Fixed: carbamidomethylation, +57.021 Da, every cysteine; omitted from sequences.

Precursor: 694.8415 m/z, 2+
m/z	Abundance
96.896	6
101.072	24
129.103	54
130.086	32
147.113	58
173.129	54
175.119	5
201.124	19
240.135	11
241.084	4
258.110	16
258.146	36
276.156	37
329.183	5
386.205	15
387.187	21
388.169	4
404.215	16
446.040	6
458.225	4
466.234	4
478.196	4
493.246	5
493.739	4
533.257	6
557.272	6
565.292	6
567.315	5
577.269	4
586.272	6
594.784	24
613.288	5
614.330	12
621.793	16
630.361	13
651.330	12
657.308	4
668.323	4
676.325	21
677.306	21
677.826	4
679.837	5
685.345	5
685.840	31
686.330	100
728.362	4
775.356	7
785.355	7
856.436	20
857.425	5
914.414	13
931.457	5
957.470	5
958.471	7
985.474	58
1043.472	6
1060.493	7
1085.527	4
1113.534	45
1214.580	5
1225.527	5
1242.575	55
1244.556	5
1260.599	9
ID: SLQERNQEQEK
Posterior probability: 0.99
Not ruled out: none
Chemical formula: C55H93N19O23 | Calculated mass: 1387.6692 Da | Precursor mass error: -0.5 ppm | Matched intensity: 81% | Backbone bonds with an ion: 10 of 10 | Protein: Eukaryotic translation initiation factor 3 subunit C (Eif3c, Q8R1B4) | Protein positions: 652-662 | Species: Mus musculus | Residues whose order the peaks leave open: none
Peaks accounted for: [(101.072, "Q immonium"), (129.103, "y_1-H2O"), (130.086, "y_1-NH3"), (147.113, "y_1"), (173.129, "a_2"), (201.124, "b_2"), (258.110, "QE internal"), (258.146, "y_2-H2O"), (276.156, "y_2"), (329.183, "b_3"), (386.205, "y_3-H2O"), (387.187, "y_3-NH3"), (404.215, "y_3"), (458.225, "b_4"), (466.234, "y_7++"), (493.246, "b_8++"), (533.257, "y_4"), (557.272, "b_9++"), (586.272, "y_9-NH3++"), (594.784, "y_9++"), (614.330, "b_5"), (621.793, "b_10++"), (651.330, "y_10++"), (685.840, "prec-H2O++"), (686.330, "prec-NH3++"), (728.362, "b_6"), (775.356, "y_6"), (856.436, "b_7"), (931.457, "y_7"), (985.474, "b_8"), (1043.472, "y_8-NH3"), (1060.493, "y_8"), (1113.534, "b_9"), (1214.580, "a_10"), (1225.527, "b_10-NH3"), (1242.575, "b_10")]

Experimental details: The sample material stems from Mus musculus. The study asks how the mRNA-binding protein CLUH organises mitochondrial metabolism in liver cells in response to nutrients. Label-free proteomics compared primary hepatocytes from liver-specific Cluh knockout mice and wild-type littermates, under basal glucose-rich medium and after 2 h of HBSS starvation. Recorded for this sample: material: primary hepatocytes; genotype: liver-specific Cluh knockout. Digestion of the proteins employed trypsin. The spectra come from Q Exactive, and fragmentation was by HCD.